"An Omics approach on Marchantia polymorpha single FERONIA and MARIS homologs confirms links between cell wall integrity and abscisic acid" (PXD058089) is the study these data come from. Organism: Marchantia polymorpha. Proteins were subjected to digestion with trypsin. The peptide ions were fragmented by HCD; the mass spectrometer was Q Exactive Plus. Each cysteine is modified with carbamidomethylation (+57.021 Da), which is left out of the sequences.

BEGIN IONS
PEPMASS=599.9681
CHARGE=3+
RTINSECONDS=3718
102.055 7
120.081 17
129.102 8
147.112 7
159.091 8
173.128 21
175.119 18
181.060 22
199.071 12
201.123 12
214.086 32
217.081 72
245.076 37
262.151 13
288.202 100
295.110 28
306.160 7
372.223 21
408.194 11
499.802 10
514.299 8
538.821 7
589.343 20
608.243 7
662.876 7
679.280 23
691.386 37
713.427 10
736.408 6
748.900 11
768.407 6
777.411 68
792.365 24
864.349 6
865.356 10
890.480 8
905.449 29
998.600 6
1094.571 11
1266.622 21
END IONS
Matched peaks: Imm-E = 102.055; Imm-F = 120.081; y1 = 175.119; a2 = 217.081; b2 = 245.076; y2 = 288.202; y9^2 = 538.821; y10^2 = 589.343; y11^2 = 662.876; y12^2 = 691.386; y6 = 736.408; y13^2 = 748.900; y14-18^2 = 768.407; y14^2 = 777.411
Proposed peptide: DEGDGFTAIRPVHDIR
ID confidence: 0.99
Elemental formula: C77H120N24O26; Monoisotopic mass: 1796.8806 Da; Precursor error: +1.1 ppm; Share of listed intensity explained: 53%; Bond coverage: 9 of 15; Measured neutral mass: 1796.882 Da